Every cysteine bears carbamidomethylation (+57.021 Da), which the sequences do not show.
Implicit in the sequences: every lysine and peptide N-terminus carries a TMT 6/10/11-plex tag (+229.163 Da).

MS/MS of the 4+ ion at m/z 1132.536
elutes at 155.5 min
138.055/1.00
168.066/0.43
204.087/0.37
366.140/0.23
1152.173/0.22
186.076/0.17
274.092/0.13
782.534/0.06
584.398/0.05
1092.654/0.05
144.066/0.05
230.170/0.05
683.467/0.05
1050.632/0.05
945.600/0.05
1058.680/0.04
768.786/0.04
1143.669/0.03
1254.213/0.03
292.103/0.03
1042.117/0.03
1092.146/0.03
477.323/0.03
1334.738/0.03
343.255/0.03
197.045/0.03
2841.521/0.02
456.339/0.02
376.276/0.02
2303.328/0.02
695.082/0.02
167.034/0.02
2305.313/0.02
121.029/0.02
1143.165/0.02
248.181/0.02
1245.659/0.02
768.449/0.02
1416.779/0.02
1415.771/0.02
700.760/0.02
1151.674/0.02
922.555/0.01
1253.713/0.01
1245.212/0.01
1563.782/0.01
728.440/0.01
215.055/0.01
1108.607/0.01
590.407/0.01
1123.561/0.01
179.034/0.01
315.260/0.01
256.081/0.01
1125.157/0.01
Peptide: LLQVVYLHSNNITK plus an N-glycan near 2426 Da; its composition is open, taking the precursor as the M+1 isotope peak
Match probability: 90%
Competing matches: none close
Identified fragments: {"376.276": "y(1)", "477.323": "y(2)", "590.407": "y(3)", "343.255": "b(1)", "456.339": "b(2)", "584.398": "b(3)", "683.467": "b(4)", "782.534": "b(5)", "945.600": "b(6)", "1058.680": "b(7)", "315.260": "a(1)", "138.055": "ox HexNAc fragment", "144.066": "ox HexNAc fragment", "168.066": "ox HexNAc-2H2O", "186.076": "ox HexNAc-H2O", "204.087": "ox HexNAc", "366.140": "ox HexHexNAc", "700.760": "Y0+++", "768.449": "Y1+++", "1050.632": "Y0++", "1152.173": "Y1++", "1253.713": "Y2++", "1334.738": "Y3++", "1415.771": "Y4++", "2303.328": "Y1", "230.170": "intact tag", "768.786": "Y1+++ 13C", "1254.213": "Y2++ 13C"}

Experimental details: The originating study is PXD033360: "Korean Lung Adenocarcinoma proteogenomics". The sample was obtained from Homo sapiens. Digestion enzyme: trypsin. For these measurements the instrument was Q Exactive and fragmentation was done by HCD.